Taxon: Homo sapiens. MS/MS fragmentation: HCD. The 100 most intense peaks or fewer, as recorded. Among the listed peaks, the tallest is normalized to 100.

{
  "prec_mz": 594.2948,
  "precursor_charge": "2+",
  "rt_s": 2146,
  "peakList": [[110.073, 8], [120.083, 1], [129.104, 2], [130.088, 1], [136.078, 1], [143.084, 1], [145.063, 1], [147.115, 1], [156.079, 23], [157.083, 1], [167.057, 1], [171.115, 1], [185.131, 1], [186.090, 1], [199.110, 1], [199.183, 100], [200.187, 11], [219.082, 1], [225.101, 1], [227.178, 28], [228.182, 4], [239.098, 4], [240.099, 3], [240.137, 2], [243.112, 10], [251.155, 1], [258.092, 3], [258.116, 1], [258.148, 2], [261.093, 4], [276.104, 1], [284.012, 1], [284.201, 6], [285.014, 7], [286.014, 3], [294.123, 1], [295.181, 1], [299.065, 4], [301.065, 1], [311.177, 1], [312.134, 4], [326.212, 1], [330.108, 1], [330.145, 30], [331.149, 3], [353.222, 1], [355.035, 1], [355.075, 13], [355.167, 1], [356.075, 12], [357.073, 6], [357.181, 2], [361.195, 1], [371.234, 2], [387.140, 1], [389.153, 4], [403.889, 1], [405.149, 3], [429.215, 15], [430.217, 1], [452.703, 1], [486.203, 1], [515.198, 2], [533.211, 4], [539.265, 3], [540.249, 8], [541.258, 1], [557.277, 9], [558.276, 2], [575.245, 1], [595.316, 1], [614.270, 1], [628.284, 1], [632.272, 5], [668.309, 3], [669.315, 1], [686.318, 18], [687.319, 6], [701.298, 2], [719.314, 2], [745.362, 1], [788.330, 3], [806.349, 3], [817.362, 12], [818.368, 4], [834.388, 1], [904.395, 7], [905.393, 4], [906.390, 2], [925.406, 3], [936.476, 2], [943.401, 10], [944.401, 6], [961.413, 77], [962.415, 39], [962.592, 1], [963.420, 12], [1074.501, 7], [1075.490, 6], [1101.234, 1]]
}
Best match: LLGSMEQVSSH
Estimated confidence: 99%
Lower-ranked matches: nothing close
Modifications: none; Precursor error: +8.3 ppm; Intensity explained: 81%; Species: Homo sapiens
Ion assignments: 110.073 = H immonium; 145.063 = internal GS; 156.079 = y1; 157.083 = y1 iso1; 171.115 = internal LG; 199.183 = a2; 200.187 = a2 iso1; 219.082 = internal SM; 225.101 = y2-18; 227.178 = b2; 228.182 = b2 iso1; 240.137 = internal LGS-18; 243.112 = y2; 258.092 = internal GSM-18; 258.148 = internal LGS; 261.093 = internal ME; 276.104 = internal GSM; 284.201 = b3; 312.134 = y3-18; 330.145 = y3; 331.149 = y3 iso1; 353.222 = b4-18; 357.181 = internal EQV; 371.234 = b4; 389.153 = internal MEQ; 405.149 = internal GSME; 429.215 = y4; 430.217 = y4 iso1; 452.703 = y8^2+; 539.265 = y5-18; 540.249 = y5-17; 557.277 = y5; 558.276 = y5 iso1; 668.309 = y6-18; 669.315 = y6-18 iso1; 686.318 = y6; 687.319 = y6 iso1; 817.362 = y7; 818.368 = y7 iso1; 904.395 = y8; 905.393 = y8 iso1; 906.390 = y8 iso2; 943.401 = y9-18; 944.401 = y9-18 iso1; 961.413 = y9; 962.415 = y9 iso1; 963.420 = y9 iso2; 1074.501 = y10